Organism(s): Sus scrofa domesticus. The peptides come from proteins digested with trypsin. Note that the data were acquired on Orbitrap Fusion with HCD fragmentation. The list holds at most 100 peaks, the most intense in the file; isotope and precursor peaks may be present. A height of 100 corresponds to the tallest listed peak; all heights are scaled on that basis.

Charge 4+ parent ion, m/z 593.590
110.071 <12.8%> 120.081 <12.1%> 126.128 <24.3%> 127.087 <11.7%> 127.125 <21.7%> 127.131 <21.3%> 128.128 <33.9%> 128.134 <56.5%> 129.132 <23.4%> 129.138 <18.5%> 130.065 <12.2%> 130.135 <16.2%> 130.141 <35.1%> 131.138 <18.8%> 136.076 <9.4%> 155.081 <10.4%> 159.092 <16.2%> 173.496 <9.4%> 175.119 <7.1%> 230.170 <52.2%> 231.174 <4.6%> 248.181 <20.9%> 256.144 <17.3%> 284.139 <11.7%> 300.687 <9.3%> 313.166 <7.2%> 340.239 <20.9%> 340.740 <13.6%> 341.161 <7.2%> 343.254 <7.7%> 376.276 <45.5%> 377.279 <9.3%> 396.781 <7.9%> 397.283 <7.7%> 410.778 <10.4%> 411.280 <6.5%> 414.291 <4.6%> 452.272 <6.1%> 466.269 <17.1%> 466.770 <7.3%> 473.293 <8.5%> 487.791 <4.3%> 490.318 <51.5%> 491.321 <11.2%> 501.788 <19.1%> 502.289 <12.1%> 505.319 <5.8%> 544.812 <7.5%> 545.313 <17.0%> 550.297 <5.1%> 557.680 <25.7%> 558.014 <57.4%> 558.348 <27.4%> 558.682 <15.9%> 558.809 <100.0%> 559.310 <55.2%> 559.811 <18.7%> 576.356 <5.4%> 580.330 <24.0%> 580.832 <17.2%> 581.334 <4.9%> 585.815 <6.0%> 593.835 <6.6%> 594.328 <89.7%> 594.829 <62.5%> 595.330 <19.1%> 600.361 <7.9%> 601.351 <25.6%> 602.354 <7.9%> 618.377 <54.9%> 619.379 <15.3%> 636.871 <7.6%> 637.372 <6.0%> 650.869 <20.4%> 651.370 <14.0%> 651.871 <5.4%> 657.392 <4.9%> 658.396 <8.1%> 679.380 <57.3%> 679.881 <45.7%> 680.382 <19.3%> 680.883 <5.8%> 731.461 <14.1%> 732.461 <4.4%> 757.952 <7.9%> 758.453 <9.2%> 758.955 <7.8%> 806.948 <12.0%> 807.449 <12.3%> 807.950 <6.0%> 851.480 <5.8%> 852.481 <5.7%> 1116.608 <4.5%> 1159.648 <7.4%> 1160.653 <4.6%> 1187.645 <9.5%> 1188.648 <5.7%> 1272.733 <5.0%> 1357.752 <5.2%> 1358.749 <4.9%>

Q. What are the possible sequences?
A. [+229.1629]-RQFAAQANAIGPWIQNK[+229.1629]
Chance of being right: 99%

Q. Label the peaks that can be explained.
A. b8(2+) 558.809; b11(2+) 679.380; tag reporter 128.134; b8(2+) iso1 559.310; y3 618.377; tag ion 230.170; y2 490.318; b11(2+) iso1 679.881; y1 376.276; tag reporter 130.141; tag reporter 128.128; y3-NH3 601.351; tag reporter 126.128; tag reporter 129.132; tag reporter 127.125; tag reporter 127.131; b10(2+) 650.869; b11(2+) iso2 680.382; b7(2+) 501.788; tag reporter 131.138; b8(2+) iso2 559.811; tag reporter 129.138; internal-PW-CO 256.144; b6(2+) 466.269; tag reporter 130.135; imm(W) 159.092; y3 iso1 619.379; y4 731.461; b10(2+) iso1 651.370; imm(F) 120.081; b7(2+) iso1 502.289; internal-PW 284.139; internal-GP-CO 127.087; y2 iso1 491.321; internal-GP 155.081; b9 1187.645; y1 iso1 377.279; y2-NH3 473.293; y3-H2O 600.361; y3-NH3 iso1 602.354; a9 1159.648; b6(2+) iso1 466.770; internal-GPW 341.161; b9-NH3(2+) 585.815; b11(2+) iso3 680.883; b9 iso1 1188.648; b10(2+) iso2 651.871; b11 1357.752; b8-NH3(2+) 550.297; b11 iso1 1358.749; a9 iso1 1160.653; tag ion iso1 231.174; b8 1116.608; y4 iso1 732.461

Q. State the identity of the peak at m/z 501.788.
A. The signal at m/z 501.788 is annotated b7(2+): the first 7 residues (RQFAAQA), charge 2+.

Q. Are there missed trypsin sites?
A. 1 left uncut: after R1.

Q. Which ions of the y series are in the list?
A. y1, y2, y3 and y4.

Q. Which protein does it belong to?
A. Actinin alpha 2 (ACTN2, A0A8D1QD64), residues 640 to 656.